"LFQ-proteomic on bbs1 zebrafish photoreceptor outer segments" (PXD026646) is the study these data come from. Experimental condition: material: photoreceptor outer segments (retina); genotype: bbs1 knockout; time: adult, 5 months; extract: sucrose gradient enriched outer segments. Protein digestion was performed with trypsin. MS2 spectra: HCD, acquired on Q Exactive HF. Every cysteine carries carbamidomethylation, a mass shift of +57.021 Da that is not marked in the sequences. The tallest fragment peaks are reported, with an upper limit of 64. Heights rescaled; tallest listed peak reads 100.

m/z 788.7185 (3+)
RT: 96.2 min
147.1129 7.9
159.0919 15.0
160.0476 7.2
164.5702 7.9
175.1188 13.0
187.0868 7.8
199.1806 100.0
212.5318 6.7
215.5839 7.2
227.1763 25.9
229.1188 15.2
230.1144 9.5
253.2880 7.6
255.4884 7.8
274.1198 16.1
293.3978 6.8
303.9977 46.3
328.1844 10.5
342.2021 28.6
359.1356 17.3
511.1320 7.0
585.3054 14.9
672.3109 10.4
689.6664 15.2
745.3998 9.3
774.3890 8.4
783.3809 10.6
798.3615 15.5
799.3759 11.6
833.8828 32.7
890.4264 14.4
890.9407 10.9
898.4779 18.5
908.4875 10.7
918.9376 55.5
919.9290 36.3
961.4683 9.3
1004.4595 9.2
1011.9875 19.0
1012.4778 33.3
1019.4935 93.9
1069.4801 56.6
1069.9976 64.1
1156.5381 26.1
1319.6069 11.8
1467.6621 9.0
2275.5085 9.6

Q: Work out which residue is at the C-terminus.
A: Arginine, symbol R.

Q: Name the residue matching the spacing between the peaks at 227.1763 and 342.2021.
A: The distance between the peaks is 115.0258, which fits the residue mass of aspartate (D), 115.0269.

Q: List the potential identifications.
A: LIDWGLAEFYHPNQEYNVR, secure

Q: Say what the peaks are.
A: 159.09 imm W, 175.12 y1, 199.18 a2, 227.18 b2, 229.12 int. ID, 342.20 b3, 359.14 int. DWG, 585.31 b5, 798.36 y12++, 833.88 y13++, 890.43 y14++, 898.48 b8, 918.94 y15++, 1011.99 y16++, 1019.49 y8, 1069.48 y17++, 1156.54 y9, 1319.61 y10

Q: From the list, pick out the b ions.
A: b2, b3, b5 and b8.

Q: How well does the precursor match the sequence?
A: The error is +0.1 ppm relative to the theoretical m/z of 788.7184.

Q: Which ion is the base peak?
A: Ion: a2. m/z: 199.1806. Corresponds to the first 2 residues (LI), charge 1+, minus CO.